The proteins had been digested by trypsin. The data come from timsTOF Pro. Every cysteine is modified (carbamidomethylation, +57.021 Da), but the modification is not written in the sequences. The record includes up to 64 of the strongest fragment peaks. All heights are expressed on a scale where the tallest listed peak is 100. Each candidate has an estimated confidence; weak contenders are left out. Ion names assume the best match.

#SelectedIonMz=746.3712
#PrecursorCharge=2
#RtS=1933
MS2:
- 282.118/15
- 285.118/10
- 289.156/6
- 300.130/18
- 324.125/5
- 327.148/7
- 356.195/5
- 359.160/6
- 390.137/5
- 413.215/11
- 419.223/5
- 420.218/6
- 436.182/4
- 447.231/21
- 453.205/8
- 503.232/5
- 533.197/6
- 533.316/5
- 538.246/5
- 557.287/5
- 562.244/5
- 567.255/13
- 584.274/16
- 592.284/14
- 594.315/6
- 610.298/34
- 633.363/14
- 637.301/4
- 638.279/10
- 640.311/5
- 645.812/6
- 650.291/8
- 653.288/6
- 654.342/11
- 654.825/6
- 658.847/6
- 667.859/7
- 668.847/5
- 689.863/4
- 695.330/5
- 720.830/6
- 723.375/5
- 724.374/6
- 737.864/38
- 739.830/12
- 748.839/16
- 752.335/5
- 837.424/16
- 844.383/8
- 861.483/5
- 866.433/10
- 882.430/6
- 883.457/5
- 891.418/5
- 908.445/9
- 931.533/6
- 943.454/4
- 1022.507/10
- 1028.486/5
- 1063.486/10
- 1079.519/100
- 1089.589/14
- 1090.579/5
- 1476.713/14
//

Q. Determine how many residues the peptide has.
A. 14 residues long.

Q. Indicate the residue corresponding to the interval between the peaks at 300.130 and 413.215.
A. Peak-to-peak difference 113.085; matches leucine or isoleucine (L/I), residue mass 113.084.

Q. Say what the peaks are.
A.
  289.156 y2
  447.231 y4
  610.298 y5
  723.375 y6
  837.424 y7
  908.445 y8
  1022.507 y9
  1079.519 y10
  300.130 b3
  413.215 b4
  584.274 b6
  882.430 b9
  592.284 y5-H2O
  891.418 y8-NH3
  503.232 y9-NH3^2
  282.118 b3-H2O
  453.205 b5-NH3
  567.255 b6-NH3
  637.301 b7-H2O
  638.279 b7-NH3
  752.335 b8-NH3
  1028.486 b10-NH3
  737.864 precursor-NH3^2
  356.195 internal ANLG
  436.182 internal YSAN

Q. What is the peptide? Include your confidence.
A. NANLGNANIYSANR (almost certain)

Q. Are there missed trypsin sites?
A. No site was missed.

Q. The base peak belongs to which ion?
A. The m/z 1079.519 peak is y10, meaning the last 10 residues (GNANIYSANR), charge 1+.